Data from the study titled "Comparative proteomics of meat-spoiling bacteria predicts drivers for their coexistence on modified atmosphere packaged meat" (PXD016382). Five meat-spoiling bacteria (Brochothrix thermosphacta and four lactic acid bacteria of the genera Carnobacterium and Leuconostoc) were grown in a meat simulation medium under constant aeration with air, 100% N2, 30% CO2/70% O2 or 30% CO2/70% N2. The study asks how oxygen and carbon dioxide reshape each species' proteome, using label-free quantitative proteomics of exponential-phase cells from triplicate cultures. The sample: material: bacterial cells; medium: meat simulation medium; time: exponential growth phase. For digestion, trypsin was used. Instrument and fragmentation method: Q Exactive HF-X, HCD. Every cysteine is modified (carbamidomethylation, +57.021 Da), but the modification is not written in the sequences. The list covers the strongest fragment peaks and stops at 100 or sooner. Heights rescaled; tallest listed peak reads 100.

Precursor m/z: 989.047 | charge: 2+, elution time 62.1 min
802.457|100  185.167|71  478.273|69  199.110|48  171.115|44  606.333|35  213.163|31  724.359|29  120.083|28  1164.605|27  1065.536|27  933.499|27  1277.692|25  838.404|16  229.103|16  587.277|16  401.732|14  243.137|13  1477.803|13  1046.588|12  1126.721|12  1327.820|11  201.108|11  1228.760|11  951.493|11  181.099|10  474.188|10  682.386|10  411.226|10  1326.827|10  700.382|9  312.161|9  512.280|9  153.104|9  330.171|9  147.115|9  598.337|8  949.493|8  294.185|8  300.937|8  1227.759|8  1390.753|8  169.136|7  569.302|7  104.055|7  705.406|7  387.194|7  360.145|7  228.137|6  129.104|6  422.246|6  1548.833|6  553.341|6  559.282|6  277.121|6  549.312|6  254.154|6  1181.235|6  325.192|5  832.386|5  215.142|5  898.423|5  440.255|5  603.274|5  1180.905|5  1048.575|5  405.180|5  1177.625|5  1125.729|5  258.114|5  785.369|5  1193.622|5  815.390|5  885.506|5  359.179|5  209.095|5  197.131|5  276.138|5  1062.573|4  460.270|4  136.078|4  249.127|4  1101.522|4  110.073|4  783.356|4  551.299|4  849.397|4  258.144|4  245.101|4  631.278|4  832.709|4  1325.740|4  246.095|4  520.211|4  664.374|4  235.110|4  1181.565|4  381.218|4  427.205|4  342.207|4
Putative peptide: IESVASLLVNLNPDTTYK
Probability correct: 0.99
Mods: none; Share of listed intensity explained: 24%; Bonds covered: 14 of 17; Source protein: Cof-type HAD-IIB family hydrolase (CKN69_07005, A0A2R8A337)
Peak annotations:
147.12,y1
411.23,y3
512.28,y4
724.36,y6
838.40,y7
951.49,y8
1065.54,y9
1164.61,y10
1277.69,y11
1390.75,y12
1477.80,y13
1548.83,y14
243.14,b2
330.17,b3
700.38,b7
129.10,y1-18
312.16,b3-18
569.30,b6-18
682.39,b7-18
215.14,a2
325.19,LNP internal
387.19,ESVA internal
136.08,Y immonium